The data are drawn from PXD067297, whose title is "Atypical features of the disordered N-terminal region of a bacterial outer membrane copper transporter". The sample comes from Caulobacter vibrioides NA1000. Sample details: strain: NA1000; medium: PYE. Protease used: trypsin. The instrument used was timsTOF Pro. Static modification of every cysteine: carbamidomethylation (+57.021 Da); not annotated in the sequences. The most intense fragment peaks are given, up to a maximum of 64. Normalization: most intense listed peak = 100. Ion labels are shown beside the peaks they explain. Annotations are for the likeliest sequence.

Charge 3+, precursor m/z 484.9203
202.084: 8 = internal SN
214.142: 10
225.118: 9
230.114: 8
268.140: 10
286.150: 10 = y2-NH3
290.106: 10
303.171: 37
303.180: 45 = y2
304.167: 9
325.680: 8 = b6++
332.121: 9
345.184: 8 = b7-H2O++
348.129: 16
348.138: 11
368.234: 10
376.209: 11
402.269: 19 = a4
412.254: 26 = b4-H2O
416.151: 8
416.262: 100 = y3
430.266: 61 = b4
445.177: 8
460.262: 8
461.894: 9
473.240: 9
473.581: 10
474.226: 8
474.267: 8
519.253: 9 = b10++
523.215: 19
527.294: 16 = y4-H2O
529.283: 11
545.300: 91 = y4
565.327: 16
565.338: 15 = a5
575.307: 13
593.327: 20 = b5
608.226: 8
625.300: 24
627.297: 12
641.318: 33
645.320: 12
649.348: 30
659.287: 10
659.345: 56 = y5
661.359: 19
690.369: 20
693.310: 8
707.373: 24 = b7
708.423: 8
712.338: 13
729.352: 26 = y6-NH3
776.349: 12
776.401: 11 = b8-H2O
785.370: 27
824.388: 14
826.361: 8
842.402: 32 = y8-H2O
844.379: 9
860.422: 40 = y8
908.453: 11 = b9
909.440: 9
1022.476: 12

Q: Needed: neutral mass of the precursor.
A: Taking the proton mass 1.00728 off the m/z and then multiplying by 3 gives 1451.739 Da.

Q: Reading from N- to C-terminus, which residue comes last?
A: Residue: arginine (R).

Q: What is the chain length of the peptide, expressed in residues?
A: 13 residues.

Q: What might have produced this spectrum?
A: KTSIYGGSNEIQR
Match confidence: 99%

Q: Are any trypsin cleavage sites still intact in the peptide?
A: Yes: after K1 (1 in all).

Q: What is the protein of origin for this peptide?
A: Acyl-CoA dehydrogenase (CCNA_01368, A0A0H3C7R5), residues 382 to 394.

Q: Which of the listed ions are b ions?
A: b4, b5, b6, b7, b9 and b10.